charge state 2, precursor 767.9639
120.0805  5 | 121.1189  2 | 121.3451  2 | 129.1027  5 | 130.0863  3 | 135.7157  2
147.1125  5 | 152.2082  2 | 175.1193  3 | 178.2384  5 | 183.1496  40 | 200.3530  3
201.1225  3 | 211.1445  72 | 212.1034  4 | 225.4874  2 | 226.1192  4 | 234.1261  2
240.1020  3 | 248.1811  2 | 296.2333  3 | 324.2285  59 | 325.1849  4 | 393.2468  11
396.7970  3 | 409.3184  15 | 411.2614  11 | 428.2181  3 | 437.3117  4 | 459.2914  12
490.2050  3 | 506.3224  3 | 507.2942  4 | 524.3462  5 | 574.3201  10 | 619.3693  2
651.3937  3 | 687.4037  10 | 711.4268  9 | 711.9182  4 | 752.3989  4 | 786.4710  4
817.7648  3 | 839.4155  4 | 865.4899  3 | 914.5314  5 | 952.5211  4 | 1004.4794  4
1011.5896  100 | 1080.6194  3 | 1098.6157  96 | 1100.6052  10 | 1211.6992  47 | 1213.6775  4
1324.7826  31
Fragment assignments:
y1 +K: 147.1125
y4 +QAI: 459.2914
y5 +D: 574.3201
y6 +L: 687.4037
y7 +V: 786.4710
y8 +Q: 914.5314
y9 +P: 1011.5896
y10 +S: 1098.6157
y11 +I: 1211.6992
y12 +L: 1324.7826
y13 2+ +P: 711.4268
b2 +LP: 211.1445
b3 +L: 324.2285
b4 +I: 437.3117
b5 +S: 524.3462
y1-H2O: 129.1027
y1-NH3: 130.0863
a2: 183.1496
a3: 296.2333
a4: 409.3184
internal IS: 201.1225
internal PQ: 226.1192
internal PQV: 325.1849
internal PLIS: 411.2614
Interpretation: LPLISPQVLDQAIK
Probability correct: 99%
Not ruled out: none found
Elemental formula: C71H123N17O20; Calculated monoisotopic mass: 1533.9130 Da; Mass error: +0.1 ppm; Neutral mass: 1533.913 Da; Order not fixed by the main ion series: Q11-I13

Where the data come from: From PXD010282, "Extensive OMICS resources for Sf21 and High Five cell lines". The study's record names Spodoptera frugiperda and Trichoplusia ni. Experimental condition: strain: High Five; material: cells; extract: tryptic peptides, high pH reversed-phase prefractionated; method: MaxQuant Andromeda peak list, HCD FTMS. The protein sample was treated with trypsin for digestion. Processing: isotope clusters collapsed and converted to charge 1; other peaks left as measured.